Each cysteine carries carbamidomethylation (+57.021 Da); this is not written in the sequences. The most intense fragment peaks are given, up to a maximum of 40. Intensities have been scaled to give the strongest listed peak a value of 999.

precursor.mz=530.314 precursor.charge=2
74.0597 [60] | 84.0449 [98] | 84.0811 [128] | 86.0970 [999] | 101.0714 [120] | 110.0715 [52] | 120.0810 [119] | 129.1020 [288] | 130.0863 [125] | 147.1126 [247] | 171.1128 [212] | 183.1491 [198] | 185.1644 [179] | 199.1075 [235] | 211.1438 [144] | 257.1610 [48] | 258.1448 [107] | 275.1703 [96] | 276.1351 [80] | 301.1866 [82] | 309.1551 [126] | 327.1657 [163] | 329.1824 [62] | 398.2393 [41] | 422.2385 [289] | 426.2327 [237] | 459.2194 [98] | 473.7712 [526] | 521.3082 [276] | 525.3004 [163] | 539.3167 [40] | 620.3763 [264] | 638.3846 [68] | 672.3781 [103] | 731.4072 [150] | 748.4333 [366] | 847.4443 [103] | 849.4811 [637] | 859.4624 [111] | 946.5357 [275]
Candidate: IPTQVVFQK
Match probability: 99%
PTMs: none
Theoretical neutral mass: 1058.6124 Da
Backbone bonds with an ion: 8 of 8
Order not fixed by the main ion series: none
Interpreted peaks:
147.1126  y(1)
275.1703  y(2)
422.2385  y(3)
521.3082  y(4)
620.3763  y(5)
748.4333  y(6)
849.4811  y(7)
946.5357  y(8)
473.7712  y(8)^2+
211.1438  b(2)
539.3167  b(5)
638.3846  b(6)
129.1020  y(1)-H2O
130.0863  y(1)-NH3
257.1610  y(2)-H2O
258.1448  y(2)-NH3
731.4072  y(6)-NH3
183.1491  a(2)
171.1128  internal PT-CO
199.1075  internal PT
276.1351  internal FQ
309.1551  internal PTQ-H2O
327.1657  internal PTQ
329.1824  internal TQV
426.2327  internal PTQV
525.3004  internal PTQVV
74.0597  Imm-T
84.0449  Imm-Q-NH3
84.0811  Imm-K-NH3
86.0970  Imm-L/I
101.0714  Imm-Q
120.0810  Imm-F

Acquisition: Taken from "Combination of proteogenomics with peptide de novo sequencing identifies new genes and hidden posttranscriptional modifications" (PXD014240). Sample origin: Sordaria macrospora. Proteolysis: trypsin.